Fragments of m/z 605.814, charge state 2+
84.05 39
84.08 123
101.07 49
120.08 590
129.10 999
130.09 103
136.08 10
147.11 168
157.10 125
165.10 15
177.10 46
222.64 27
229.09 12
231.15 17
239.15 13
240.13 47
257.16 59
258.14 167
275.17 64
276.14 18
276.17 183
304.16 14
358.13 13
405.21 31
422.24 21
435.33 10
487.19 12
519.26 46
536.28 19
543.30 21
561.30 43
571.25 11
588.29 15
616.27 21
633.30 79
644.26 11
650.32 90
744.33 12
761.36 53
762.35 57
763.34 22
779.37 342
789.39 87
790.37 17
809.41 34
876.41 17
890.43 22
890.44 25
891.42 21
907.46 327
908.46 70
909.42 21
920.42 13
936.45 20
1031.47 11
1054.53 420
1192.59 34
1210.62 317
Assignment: GVFKENNFQK (prob. 99%)
PTMs: none
Elemental formula: C55H83N15O16
Cleavages seen: 8 of 9
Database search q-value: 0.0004
Measured neutral mass: 1209.613 Da
Assignments:
ion	m/z
Imm-E-H2O	84.05
Imm-K-NH3	84.08
Imm-Q	101.07
Imm-F	120.08
a2	129.10
y1-NH3	130.09
y1	147.11
b2	157.10
int(NN)	229.09
y2-H2O	257.16
y2-NH3	258.14
y2	275.17
a3	276.17
b3	304.16
int(ENN)	358.13
y3-NH3	405.21
y3	422.24
y4-NH3	519.26
y4	536.28
b5-H2O	543.30
b5	561.30
y5-NH3	633.30
y5	650.32
y6-H2O	761.36
y6-NH3	762.35
y6	779.37
b7	789.39
y7-NH3	890.44
y7	907.46
a8	908.46
b8	936.45
y8	1054.53
p	1210.62

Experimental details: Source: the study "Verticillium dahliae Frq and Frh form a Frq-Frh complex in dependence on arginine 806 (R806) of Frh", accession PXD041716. Derived from Verticillium dahliae JR2. Sample conditions: strain: JR2; material: mycelium; medium: simulated xylem medium; time: 2 days; extract: GFP pull-down eluate. Proteins were subjected to digestion with trypsin. Spectra were acquired on Q Exactive HF. Peaks come from MaxQuant's processed lists, in which most multiply charged fragments are given as 1+.